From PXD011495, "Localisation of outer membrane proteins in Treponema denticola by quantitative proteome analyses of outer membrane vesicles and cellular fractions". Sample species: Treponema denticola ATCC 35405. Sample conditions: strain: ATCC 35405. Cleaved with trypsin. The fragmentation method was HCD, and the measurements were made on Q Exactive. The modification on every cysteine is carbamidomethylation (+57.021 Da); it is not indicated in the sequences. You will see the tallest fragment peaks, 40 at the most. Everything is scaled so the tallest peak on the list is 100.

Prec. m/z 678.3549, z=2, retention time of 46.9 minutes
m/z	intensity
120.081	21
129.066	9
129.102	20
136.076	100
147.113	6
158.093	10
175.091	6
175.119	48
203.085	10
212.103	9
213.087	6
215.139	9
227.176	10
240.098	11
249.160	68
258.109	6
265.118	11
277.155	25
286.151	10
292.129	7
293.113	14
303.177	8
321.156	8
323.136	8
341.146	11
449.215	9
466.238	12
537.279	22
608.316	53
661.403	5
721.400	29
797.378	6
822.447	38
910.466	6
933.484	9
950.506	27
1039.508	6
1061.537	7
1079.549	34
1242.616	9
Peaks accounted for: y1 +R (175.12); y2 +Q (303.18); y3 +Y (466.24); y4 +A (537.28); y5 +A (608.32); y6 +I (721.40); y7 +T (822.45); y8 +Q (950.51); y9 +E (1079.55); y10 +Y (1242.62); b2 +IY (277.16); y1-NH3 (158.09); y2-NH3 (286.15); y3-NH3 (449.22); y8-NH3 (933.48); y9-H2O (1061.54); a2 (249.16); int(TI) (215.14); int(EQ-H2O) (240.10); int(EQ) (258.11); int(YE-CO) (265.12); int(YQ) (292.13); int(YE) (293.11); Y immonium (136.08)
Candidates: {"IYEQTIAAYQR": "99%"}
Chemical formula: C61H94N16O19; Calculated monoisotopic mass: 1354.6881 Da; Bonds covered: 10 of 10; Protein's organism: Treponema denticola